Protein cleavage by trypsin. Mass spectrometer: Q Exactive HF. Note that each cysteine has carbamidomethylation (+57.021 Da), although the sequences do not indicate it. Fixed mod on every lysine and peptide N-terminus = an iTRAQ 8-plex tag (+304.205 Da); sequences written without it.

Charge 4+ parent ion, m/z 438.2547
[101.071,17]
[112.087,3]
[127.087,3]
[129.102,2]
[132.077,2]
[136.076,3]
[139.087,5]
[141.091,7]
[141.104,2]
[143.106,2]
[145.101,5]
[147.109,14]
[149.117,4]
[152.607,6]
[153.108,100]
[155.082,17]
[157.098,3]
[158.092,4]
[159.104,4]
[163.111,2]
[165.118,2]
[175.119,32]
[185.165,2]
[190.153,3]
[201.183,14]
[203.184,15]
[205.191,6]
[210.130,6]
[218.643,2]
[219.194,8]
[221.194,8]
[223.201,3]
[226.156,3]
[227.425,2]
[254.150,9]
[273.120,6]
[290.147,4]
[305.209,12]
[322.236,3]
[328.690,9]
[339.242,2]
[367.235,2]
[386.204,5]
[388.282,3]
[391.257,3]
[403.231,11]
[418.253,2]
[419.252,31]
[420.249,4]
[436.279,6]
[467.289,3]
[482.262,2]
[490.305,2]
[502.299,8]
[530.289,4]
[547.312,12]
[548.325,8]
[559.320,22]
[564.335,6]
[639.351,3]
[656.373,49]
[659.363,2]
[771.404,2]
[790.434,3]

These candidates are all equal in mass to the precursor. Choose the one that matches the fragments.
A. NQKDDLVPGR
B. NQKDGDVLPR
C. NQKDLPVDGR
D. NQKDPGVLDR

D, i.e. NQKDPGVLDR.

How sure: 99%
Fragment matches: 656.37 y(6), 175.12 y(1), 419.25 b(1), 559.32 y(5), 101.07 Q immonium, 547.31 b(2), 403.23 y(3), 254.15 internal PGV, 328.69 y(6)++, 502.30 y(4), 273.12 y(2)-NH3, 386.20 y(7)++, 290.15 y(2), 530.29 b(2)-NH3, 158.09 y(1)-NH3, 112.09 R-NH3 immonium, 391.26 a(1), 639.35 y(6)-NH3, 490.31 b(3)++, 367.24 internal PGVL, 771.40 y(7), 482.26 internal PGVLD